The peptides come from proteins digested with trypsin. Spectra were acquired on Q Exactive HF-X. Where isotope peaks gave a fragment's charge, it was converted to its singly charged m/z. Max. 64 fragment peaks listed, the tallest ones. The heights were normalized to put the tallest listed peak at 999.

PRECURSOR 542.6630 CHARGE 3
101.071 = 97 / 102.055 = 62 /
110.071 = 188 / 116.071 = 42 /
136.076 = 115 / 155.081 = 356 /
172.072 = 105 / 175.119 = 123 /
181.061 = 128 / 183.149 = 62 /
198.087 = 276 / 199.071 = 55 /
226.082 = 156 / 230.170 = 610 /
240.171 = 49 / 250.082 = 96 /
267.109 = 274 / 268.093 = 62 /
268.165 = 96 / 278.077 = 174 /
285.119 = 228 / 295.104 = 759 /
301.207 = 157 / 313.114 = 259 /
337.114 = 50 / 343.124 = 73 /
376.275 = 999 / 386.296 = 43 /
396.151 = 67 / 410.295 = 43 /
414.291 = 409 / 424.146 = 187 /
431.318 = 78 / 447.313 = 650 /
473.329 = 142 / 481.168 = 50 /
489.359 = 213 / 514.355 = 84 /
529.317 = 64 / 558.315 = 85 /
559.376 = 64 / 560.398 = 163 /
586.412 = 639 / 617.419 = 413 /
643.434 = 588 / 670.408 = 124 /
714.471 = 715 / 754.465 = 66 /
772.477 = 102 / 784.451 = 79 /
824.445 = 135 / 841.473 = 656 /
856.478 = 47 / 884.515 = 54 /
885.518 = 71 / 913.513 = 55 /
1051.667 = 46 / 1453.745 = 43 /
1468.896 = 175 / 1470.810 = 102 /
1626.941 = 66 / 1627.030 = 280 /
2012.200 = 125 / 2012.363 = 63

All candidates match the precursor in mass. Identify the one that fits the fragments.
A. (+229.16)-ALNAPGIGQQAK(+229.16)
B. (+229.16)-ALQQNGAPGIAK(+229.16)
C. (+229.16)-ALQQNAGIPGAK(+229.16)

(+229.16)-ALQQNGAPGIAK(+229.16), listed as B. Matches (b and y ions) = 4 for A, 10 for B and 7 for C.

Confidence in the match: 99%
Fragment assignments: {"Q immonium": 101.071, "whole tag": 230.170, "PGI internal": 268.165, "b1": 301.207, "y1": 376.275, "a2": 386.296, "b2": 414.291, "y2": 447.313, "a3": 514.355, "y3": 560.398, "y4": 617.419, "b4": 670.408, "y5": 714.471, "b5": 784.451, "b6-NH3": 824.445, "b6": 841.473}